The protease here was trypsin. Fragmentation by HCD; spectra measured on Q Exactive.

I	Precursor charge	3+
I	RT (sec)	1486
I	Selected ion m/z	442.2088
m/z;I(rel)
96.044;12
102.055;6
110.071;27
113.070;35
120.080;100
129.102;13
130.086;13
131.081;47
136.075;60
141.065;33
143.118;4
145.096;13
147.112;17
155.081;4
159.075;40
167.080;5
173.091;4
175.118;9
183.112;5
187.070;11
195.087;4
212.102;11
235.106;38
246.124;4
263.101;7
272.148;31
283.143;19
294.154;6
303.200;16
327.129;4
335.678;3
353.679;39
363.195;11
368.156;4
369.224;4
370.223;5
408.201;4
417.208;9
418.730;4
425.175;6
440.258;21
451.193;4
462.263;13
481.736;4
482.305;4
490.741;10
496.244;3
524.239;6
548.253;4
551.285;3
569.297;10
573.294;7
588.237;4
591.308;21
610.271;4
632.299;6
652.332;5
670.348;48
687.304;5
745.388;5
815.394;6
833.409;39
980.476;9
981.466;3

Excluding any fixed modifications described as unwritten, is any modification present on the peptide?
Nope.

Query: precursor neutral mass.
The m/z less the proton mass (1.00728), all multiplied by 3, is 1323.605 Da.

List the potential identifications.
GTADFYTEHGVK
Posterior probability: 99%

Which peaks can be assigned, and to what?
147.11 [y1], 303.20 [y3], 440.26 [y4], 569.30 [y5], 670.35 [y6], 335.68 [y6++], 833.41 [y7], 417.21 [y7++], 980.48 [y8], 490.74 [y8++], 548.25 [y9++], 159.08 [b2], 129.10 [y1-H2O], 130.09 [y1-NH3], 551.29 [y5-H2O], 652.33 [y6-H2O], 815.39 [y7-H2O], 408.20 [y7-H2O++], 481.74 [y8-H2O++], 141.07 [b2-H2O], 212.10 [b3-H2O], 327.13 [b4-H2O], 131.08 [a2], 145.10 [int(TA-CO)], 155.08 [int(TA-H2O)], 173.09 [int(TA)], 187.07 [int(AD)], 195.09 [int(HG)], 235.11 [int(DF-CO)], 263.10 [int(DF)], 294.15 [int(HGV)], 368.16 [int(TEH)], 425.18 [int(TEHG)], 102.06 [imm(E)], 110.07 [imm(H)], 120.08 [imm(F)], 136.08 [imm(Y)]

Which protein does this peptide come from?
Multifunctional protein CAD (CAD, P27708), residues 1347 to 1358.